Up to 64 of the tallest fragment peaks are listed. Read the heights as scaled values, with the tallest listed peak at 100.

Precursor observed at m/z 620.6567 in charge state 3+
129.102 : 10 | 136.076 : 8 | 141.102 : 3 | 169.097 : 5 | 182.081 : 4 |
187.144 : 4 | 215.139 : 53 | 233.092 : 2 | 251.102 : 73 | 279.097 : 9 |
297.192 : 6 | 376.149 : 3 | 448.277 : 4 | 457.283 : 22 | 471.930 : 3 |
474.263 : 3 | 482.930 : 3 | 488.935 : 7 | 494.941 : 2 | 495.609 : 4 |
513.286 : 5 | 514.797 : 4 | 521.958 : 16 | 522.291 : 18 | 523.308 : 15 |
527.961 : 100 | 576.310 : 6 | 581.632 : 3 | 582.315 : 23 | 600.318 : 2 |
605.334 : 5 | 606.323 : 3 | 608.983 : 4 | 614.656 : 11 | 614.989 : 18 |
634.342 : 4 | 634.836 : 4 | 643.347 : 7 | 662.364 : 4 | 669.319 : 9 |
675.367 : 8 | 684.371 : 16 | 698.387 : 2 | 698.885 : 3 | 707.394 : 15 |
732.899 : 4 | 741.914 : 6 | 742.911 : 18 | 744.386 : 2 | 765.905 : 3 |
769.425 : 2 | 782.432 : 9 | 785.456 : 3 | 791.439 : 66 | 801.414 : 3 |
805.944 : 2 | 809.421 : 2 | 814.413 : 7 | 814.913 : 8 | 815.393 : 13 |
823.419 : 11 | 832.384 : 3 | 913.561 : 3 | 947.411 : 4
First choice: DYPAKQEDKGRAKGTPV
Probability correct: 0.99
Alternative assignments: -
Share of listed intensity explained: 75%
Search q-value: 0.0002
Source protein: Small ribosomal subunit protein mS34 (MRPS34, P82930)
Residues: 202-218
Organism: Homo sapiens
Neutral mass: 1858.948 Da
Order taken from the database: Q6-E7, G10-K13, G14-T15, P16-V17
Interpreted peaks: 527.961 [y15 3+]; 251.102 [a2]; 791.439 [y15 2+]; 215.139 [y2]; 582.315 [y16 3+]; 457.283 [y9 2+]; 742.911 [y14 2+]; 614.989 [p-NH3 3+]; 707.394 [y13 2+]; 614.656 [p-H2O 3+]; 823.419 [b15 2+]; 782.432 [y15-H2O 2+]; 279.097 [b2]; 669.319 [int. PAKQED]; 136.076 [imm(Y)]; 814.913 [b15-NH3 2+]; 643.347 [y12 2+]; 814.413 [b15-H2O 2+]; 297.192 [int. PAK]; 169.097 [int. PA]; 947.411 [b8]; 634.836 [y12-NH3 2+]; 634.342 [y12-H2O 2+]; 495.609 [y14 3+]; 514.797 [y10 2+]; 448.277 [y9-H2O 2+]; 141.102 [int. PA-CO]; 785.456 [y8]; 832.384 [b7]; 913.561 [y9]; 376.149 [b3]; 698.885 [y13-NH3 2+]; 744.386 [b13 2+]; 698.387 [y13-H2O 2+]

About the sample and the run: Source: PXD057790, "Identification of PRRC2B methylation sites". Species sampled: Homo sapiens. Experimental condition: strain: HEK 293T; extract: chymotrypsin digest. Proteins were digested with chymotrypsin. The spectra come from Q Exactive, and fragmentation was by HCD.